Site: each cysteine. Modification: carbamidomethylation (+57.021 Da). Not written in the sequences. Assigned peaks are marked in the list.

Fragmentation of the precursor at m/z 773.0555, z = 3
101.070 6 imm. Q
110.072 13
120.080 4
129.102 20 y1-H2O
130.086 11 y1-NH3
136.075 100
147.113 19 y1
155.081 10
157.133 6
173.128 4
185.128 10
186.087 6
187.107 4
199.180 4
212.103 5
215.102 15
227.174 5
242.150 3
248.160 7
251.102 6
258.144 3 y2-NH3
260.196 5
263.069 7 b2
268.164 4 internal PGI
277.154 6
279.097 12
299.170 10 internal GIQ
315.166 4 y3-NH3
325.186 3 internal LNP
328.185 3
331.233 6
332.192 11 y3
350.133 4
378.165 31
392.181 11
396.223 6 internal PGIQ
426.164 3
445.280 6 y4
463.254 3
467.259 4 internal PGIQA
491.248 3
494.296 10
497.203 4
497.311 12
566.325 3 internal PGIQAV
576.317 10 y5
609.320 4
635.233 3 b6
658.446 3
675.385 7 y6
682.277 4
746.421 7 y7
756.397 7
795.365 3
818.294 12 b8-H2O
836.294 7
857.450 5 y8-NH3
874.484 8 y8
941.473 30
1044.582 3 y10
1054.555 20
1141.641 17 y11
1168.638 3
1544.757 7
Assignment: M(+15.99)DSEGVNSLLNPGIQAVMIGQK
Reliability: 0.99
Mods: oxidation on M1
Elemental formula: C97H165N27O34S2
Monoisotopic mass: 2316.1454 Da
Intensity explained: 32%
Backbone bonds with an ion: 11 of 21
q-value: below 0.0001
Protein: Multiple sugar transport system substrate-binding protein (HMPREF9195_01391, A0AA87NRL8)
Protein positions: 393-414
Observed mass: 2316.145 Da
Order not fixed by the main ion series: M1-D2, S3-V6, N7-N11, G13-I14, G20-Q21
Probably co-isolated: VDYLLGQFDYAIK, 2+, precursor 772.90. Ions: b2 at 215.102, y2 at 260.196, y3 at 331.233, b3 at 378.165, b4 at 491.248, y4 at 494.296, y5 at 609.320, y6 at 756.397, y8 at 941.473, y9 at 1054.555

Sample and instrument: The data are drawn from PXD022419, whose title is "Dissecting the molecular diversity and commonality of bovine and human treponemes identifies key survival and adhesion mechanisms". The sample: material: cell pellet. Proteins were proteolysed with trypsin. Run on Q Exactive.